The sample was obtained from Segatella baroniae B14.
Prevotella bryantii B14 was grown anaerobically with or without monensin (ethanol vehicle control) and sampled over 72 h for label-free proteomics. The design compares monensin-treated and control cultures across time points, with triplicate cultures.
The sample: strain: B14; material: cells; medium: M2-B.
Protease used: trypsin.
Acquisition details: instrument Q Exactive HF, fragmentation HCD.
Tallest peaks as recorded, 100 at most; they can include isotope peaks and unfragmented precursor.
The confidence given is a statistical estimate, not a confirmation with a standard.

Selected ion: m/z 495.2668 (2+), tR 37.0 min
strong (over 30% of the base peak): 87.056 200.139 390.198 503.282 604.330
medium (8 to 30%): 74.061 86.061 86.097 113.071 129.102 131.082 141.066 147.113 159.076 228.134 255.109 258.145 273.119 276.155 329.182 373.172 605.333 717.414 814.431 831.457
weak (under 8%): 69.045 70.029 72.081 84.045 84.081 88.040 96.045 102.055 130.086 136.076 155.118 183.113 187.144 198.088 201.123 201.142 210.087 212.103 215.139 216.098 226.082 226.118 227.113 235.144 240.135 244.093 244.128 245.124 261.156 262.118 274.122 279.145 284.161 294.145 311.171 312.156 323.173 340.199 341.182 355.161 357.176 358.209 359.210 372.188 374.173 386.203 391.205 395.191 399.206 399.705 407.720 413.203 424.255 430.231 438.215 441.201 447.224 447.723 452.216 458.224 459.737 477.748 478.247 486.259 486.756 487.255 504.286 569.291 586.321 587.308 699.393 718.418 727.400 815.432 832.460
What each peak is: 74.061 [Imm-T], 84.045 [Imm-E-H2O], 84.081 [Imm-K-NH3], 86.097 [Imm-L/I], 87.056 [Imm-N], 102.055 [Imm-E], 129.102 [y1-H2O], 130.086 [y1-NH3], 131.082 [a2], 141.066 [b2-H2O], 147.113 [y1], 159.076 [b2], 187.144 [internal-IT-CO], 198.088 [internal-TN-H2O], 200.139 [internal-NI-CO], 201.142 [internal-NI-CO M+1], 215.139 [internal-IT], 216.098 [internal-TN], 226.082 [internal-NE-H2O], 228.134 [internal-NI], 244.093 [internal-NE], 245.124 [a3], 255.109 [b3-H2O], 258.145 [y2-H2O], 273.119 [b3], 274.122 [b3 M+1], 276.155 [y2], 311.171 [internal-TNI-H2O], 329.182 [internal-TNI], 357.176 [internal-LNE], 358.209 [a4], 359.210 [a4 M+1], 372.188 [y3-H2O], 373.172 [y3-NH3], 374.173 [y3-NH3 M+1], 386.203 [b4], 390.198 [y3], 391.205 [y3 M+1], 407.720 [y7-NH3^2], 430.231 [internal-TNIT], 458.224 [internal-TLNE], 486.259 [parent-H2O^2], 487.255 [b5], 503.282 [y4], 504.286 [y4 M+1], 586.321 [y5-H2O], 587.308 [y5-NH3], 604.330 [y5], 605.333 [y5 M+1], 717.414 [y6], 718.418 [y6 M+1], 814.431 [y7-NH3], 815.432 [y7-NH3 M+1], 831.457 [y7], 832.460 [y7 M+1]
Putative peptide: GTNITLNEK
Match confidence: firm
Competing matches: none
Elemental formula: C41H72N12O16; Calculated monoisotopic mass: 988.5189 Da; Mass error: +0.1 ppm; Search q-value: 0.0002; Organism: Segatella baroniae; Measured neutral mass: 988.519 Da